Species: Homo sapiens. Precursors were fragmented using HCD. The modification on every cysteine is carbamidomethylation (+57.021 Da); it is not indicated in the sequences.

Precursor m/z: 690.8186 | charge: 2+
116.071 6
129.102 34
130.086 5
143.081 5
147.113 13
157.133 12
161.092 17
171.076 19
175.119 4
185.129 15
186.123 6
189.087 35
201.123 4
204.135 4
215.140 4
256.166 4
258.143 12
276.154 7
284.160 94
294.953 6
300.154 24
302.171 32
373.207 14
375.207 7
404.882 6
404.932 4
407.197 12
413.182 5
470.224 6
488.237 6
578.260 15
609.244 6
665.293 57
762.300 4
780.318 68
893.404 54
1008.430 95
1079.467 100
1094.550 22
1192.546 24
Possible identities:
#1 STLADLDSGNMEK - 99%
Modifications: none
Elemental formula: C55H93N15O24S
Calculated mass: 1379.6239 Da
Matched intensity: 89%
Cleavages seen: 10 of 12
From protein: Dynein axonemal intermediate chain 7 (DNAI7, Q6TDU7)
Protein positions: 192-204
Protein's organism: Homo sapiens
Annotation:
y1-H2O: 129.102
y1-NH3: 130.086
y1: 147.113
int. LA-CO: 157.133
a2: 161.092
b2-H2O: 171.076
int. LA: 185.129
b2: 189.087
int. TL: 215.140
y2-H2O: 258.143
y2: 276.154
b3-H2O: 284.160
int. LAD: 300.154
b3: 302.171
b4: 373.207
y3: 407.197
b5-H2O: 470.224
b5: 488.237
y5: 578.260
y6: 665.293
y7: 780.318
y8: 893.404
y9: 1008.430
y10: 1079.467
y11: 1192.546